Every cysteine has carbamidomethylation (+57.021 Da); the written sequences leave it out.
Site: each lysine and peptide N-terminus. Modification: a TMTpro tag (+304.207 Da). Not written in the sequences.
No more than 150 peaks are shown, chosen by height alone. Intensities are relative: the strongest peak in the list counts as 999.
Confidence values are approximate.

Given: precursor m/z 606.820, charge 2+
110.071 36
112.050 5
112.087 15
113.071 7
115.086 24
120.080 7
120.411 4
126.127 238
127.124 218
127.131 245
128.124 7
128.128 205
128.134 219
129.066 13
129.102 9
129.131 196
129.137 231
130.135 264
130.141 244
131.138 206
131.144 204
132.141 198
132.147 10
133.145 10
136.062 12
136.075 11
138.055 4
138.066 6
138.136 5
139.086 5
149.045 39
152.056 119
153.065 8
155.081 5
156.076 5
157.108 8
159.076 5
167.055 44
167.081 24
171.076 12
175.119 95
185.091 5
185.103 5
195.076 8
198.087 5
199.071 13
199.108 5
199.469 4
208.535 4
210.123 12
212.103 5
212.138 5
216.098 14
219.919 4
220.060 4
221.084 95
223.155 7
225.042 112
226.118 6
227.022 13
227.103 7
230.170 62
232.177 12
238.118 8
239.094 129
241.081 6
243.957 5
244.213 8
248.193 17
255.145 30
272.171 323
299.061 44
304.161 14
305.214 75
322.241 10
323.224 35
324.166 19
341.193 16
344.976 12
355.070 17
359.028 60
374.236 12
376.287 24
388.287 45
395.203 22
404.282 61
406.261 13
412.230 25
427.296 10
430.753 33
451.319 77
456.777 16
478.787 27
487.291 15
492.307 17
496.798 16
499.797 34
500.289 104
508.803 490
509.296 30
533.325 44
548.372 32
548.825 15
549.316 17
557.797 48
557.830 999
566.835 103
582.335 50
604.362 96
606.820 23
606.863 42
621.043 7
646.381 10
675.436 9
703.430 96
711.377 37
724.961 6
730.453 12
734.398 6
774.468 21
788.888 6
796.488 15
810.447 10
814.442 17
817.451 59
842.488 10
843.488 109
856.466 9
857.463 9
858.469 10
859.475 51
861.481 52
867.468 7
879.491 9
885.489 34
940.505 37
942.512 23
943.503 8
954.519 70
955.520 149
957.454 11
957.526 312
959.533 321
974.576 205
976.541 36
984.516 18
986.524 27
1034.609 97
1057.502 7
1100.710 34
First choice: VEAVAS[Phospho]PR 0.99
Matched intensity: 54%
Bonds covered: 7 of 7
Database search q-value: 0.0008
Protein's organism: Mus musculus
Precursor neutral mass: 1211.625 Da
Order not fixed by the main ion series: none
Annotated peaks: y1 175.12 | y2 272.17 | b1 404.28 | b2 533.33 | b3 604.36 | b4 703.43 | b5 774.47 | y1-H2O 157.11 | y2-NH3 255.15 | y3-H3PO4 341.19 | y4-H3PO4 412.23 | y6-H3PO4 582.34 | y7-H3PO4 711.38 | b6-H3PO4 843.49 | a1 376.29 | a4 675.44 | precursor-H3PO4²⁺ 557.83 | precursor²⁺ 606.82 | immonium R-NH3 112.09 | tag ion 305.21 | reporter 126.13 | reporter 127.12 | reporter 127.13 | reporter 128.12 | reporter 128.13 | reporter 128.13 | reporter 129.13 | reporter 129.14 | reporter 130.14 | reporter 130.14 | reporter 131.14 | reporter 131.14 | reporter 132.14 | reporter 132.15 | reporter 133.15

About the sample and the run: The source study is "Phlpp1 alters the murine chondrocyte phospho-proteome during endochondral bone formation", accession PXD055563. The biological source of the sample is Mus musculus. Experimental condition: material: chondrocytes; extract: phosphopeptide enriched (Fe-NTA); fraction: 12. The sample was digested using trypsin. MS used: Orbitrap Fusion Lumos.